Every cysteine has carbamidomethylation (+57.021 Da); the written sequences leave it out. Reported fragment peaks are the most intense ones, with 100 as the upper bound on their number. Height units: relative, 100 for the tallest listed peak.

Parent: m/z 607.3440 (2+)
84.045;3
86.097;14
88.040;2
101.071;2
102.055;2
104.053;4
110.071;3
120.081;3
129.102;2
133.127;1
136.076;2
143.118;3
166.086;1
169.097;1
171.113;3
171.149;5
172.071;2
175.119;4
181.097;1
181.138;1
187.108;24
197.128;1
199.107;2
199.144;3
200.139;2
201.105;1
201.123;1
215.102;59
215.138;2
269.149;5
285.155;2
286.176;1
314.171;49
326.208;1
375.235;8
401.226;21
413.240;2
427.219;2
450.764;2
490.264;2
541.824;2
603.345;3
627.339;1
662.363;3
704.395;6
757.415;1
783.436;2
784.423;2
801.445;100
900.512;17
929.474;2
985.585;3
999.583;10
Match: DVVVPTLDTVR
Confidence in the match: firm, 99%
Modified residues: none
Chemical formula: C53H92N14O18
Calculated mass: 1212.6714 Da
Error: +1.7 ppm
Bond coverage: 8 of 10
Ions assigned: 86.097 imm(L/I), 88.040 a1, 171.113 internal PT-CO, 171.149 internal VV-CO, 175.119 y1, 181.097 internal PT-H2O, 187.108 a2, 197.128 internal VP, 199.107 internal PT, 199.144 internal VV, 201.123 internal TV, 215.102 b2, 215.138 internal TL, 286.176 a3, 314.171 b3, 375.235 y3, 401.226 y7(2+), 413.240 b4, 427.219 internal PTLD, 450.764 y8(2+), 490.264 y4, 603.345 y5, 627.339 internal PTLDTV, 704.395 y6, 783.436 y7-H2O, 784.423 y7-NH3, 801.445 y7, 900.512 y8, 999.583 y9

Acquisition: Organism of origin: Homo sapiens. Sample details: strain: HCA2-hTert; material: primary fibroblasts; genotype: wild type; treatment: heavy SILAC labeling (13C6 Arg, 13C6 Lys); time: 4 days of labeling; medium: SILAC MEM with 15% dialyzed FBS; setting: confluent quiescent culture; fraction: 4. Method used for fragmentation: HCD.